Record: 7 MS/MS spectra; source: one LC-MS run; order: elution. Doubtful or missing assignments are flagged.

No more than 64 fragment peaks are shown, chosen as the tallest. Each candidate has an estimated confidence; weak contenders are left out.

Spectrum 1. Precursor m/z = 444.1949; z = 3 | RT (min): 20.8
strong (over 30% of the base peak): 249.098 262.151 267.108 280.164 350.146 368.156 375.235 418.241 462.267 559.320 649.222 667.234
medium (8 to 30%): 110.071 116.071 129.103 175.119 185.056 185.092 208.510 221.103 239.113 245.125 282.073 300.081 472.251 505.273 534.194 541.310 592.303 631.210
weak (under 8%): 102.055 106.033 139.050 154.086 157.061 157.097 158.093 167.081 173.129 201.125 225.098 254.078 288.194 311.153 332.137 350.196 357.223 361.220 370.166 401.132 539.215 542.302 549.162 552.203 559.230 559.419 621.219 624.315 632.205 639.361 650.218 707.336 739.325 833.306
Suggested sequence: no reliable match

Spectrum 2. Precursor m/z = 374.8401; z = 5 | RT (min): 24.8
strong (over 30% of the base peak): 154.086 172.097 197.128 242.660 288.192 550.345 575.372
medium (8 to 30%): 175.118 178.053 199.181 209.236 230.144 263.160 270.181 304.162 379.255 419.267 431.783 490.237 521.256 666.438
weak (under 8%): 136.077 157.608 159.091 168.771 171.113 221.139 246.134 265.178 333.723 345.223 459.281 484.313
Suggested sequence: no reliable match

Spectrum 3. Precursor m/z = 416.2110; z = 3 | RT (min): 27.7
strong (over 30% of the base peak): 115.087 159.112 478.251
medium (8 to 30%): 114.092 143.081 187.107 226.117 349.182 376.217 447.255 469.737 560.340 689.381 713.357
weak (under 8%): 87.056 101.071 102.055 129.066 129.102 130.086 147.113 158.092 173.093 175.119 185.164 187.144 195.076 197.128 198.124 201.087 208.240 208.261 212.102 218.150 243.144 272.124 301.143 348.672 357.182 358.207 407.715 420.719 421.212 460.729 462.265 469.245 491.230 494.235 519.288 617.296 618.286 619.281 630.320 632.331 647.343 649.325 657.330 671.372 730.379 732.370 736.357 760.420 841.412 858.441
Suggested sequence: none found

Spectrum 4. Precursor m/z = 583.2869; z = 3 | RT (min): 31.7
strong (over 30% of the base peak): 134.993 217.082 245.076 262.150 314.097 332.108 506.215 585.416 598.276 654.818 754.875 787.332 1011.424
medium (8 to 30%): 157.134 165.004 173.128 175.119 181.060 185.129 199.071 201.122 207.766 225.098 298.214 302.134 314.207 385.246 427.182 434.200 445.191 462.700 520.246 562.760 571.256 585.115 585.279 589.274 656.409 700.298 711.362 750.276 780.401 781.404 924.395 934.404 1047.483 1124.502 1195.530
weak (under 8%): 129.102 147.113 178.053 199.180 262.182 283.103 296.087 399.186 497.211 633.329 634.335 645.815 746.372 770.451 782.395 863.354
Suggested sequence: unknown

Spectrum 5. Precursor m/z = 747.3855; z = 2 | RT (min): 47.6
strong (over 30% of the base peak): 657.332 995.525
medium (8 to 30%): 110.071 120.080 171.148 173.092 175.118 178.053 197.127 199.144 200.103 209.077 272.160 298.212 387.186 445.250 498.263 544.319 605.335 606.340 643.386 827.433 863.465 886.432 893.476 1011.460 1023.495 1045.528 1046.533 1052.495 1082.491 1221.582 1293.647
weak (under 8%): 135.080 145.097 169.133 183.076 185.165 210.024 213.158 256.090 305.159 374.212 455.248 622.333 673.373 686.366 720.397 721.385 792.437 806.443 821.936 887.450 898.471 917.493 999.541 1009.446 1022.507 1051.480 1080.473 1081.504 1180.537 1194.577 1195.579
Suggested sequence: none found
Some peaks fit a peptide that may have been co-isolated: LGTDLPAGLPADAAGR, 2+, precursor 747.90. Ions: 175.118 (y1), 272.160 (b3), 374.212 (y4), 387.186 (b4), 657.332 (y7), 827.433 (y9), 898.471 (y10), 995.525 (y11)

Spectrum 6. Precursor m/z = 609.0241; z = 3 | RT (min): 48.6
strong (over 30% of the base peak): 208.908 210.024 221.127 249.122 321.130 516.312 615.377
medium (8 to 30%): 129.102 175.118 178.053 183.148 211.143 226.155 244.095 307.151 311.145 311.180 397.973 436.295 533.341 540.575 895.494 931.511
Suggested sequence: TFPKPLPISTQVLLDR, 0.90
PTMs: none; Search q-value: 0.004
Annotated peaks: 175.118 (y1), 516.312 (y4), 615.377 (y5), 931.511 (y8), 249.122 (b2), 221.127 (a2), 533.341 (PKPLP internal)

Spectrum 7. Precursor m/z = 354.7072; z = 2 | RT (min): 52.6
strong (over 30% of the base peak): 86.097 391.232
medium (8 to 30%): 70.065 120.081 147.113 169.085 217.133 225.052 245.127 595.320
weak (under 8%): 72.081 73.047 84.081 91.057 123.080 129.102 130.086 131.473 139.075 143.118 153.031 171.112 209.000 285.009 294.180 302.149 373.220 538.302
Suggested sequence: no peptide assigned

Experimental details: The sample material stems from Amycolatopsis mediterranei S699. Sample details: material: cells. Digestion protease: trypsin. Instrument = Q Exactive.